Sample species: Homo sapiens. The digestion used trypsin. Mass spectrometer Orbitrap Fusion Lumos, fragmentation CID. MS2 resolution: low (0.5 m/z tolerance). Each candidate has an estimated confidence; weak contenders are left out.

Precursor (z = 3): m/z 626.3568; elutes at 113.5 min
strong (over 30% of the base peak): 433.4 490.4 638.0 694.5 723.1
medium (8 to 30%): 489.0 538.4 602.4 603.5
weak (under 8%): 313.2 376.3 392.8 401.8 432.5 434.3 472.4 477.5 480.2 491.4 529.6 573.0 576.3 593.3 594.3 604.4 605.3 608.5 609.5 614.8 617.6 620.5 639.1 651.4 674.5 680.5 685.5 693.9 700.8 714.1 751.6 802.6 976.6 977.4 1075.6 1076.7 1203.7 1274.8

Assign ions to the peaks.
376.3 is y1 +K[+229.1629] | 433.4 is y2 +G | 490.4 is y3 +G | 603.5 is y4 +I | 674.5 is y5 +A | 802.6 is y6 +Q | 976.6 is b6 | 489.0 is b6(2+) | 1075.6 is b7 +V | 538.4 is b7(2+) | 1203.7 is b8 +Q | 602.4 is b8(2+) | 1274.8 is b9 +A | 638.0 is b9(2+) | 694.5 is b10(2+) +I | 723.1 is b11(2+) +G | 751.6 is b12(2+) +G | 472.4 is y3-H2O | 685.5 is b10-H2O(2+) | 434.3 is y2 iso1 | 491.4 is y3 iso1 | 604.4 is y4 iso1 | 977.4 is b6 iso1 | 1076.7 is b7 iso1

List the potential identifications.
[+229.1629]-VFENQEVQAIGGK[+229.1629] - very strong

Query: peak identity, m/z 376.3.
The identity of the m/z 376.3 peak is y1: the last residue (K), charge 1+.

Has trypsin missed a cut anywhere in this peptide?
No, none.

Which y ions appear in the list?
y1, y2, y3, y4, y5 and y6.